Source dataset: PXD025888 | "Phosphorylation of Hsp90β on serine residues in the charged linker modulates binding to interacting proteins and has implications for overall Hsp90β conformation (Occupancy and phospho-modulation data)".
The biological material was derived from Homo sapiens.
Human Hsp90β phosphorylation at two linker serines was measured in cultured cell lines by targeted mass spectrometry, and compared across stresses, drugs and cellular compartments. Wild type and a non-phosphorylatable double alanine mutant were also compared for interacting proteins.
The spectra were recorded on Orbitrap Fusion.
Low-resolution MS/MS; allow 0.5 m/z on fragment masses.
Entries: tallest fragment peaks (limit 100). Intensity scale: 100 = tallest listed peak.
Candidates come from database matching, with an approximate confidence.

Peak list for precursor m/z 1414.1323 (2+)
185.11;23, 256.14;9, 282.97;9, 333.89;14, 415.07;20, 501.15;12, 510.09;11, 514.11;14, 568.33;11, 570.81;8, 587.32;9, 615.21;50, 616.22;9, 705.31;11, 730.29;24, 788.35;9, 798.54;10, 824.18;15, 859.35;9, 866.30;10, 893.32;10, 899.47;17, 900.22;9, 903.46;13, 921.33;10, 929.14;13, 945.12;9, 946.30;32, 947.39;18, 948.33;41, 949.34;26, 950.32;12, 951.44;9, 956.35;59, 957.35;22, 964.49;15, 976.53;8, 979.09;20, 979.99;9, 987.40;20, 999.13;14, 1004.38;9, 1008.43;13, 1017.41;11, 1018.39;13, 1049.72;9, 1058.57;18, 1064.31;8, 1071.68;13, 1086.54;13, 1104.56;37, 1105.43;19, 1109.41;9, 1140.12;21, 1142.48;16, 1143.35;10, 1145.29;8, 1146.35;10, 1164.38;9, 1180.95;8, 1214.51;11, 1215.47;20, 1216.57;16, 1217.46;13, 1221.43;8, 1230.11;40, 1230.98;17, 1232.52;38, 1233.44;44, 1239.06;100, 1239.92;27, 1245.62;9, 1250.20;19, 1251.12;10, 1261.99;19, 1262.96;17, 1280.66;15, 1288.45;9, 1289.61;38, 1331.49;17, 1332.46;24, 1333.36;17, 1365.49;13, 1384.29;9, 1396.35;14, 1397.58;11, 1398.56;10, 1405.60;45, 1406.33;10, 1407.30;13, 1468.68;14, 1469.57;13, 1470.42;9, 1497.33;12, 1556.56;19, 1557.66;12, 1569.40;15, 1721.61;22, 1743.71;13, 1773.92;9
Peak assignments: y_1 = 185.11 | y_3 = 415.07 | y_4 = 514.11 | y_5 = 615.21 | y_5+i = 616.22 | y_6 = 730.29 | y_7 = 859.35 | y_8 = 946.30 | y_8+i = 947.39 | y_18(2+) = 979.09 | y_9 = 1017.41 | y_10 = 1104.56 | y_10+i = 1105.43 | y_11-H2O = 1214.51 | y_11-NH3 = 1215.47 | y_11-NH3+i = 1216.57 | y_11 = 1232.52 | y_12 = 1331.49 | y_13 = 1468.68 | y_13+i = 1469.57
Top candidate: YSTPTYTGGQSESHVQSASEDTVTER[+10.0083]
Posterior probability: 99%
Other candidates: none in contention
Elemental formula: C110[13C]6H177N29[15N]4O49; Monoisotopic mass: 2826.2456 Da; Precursor mass error: +1.6 ppm; Bond coverage: 13 of 25; Protein: tRNA (guanine(27)-N(2))-dimethyltransferase (TRMT1L, Q7Z2T5); Protein positions: 691-716; Measured neutral mass: 2826.250 Da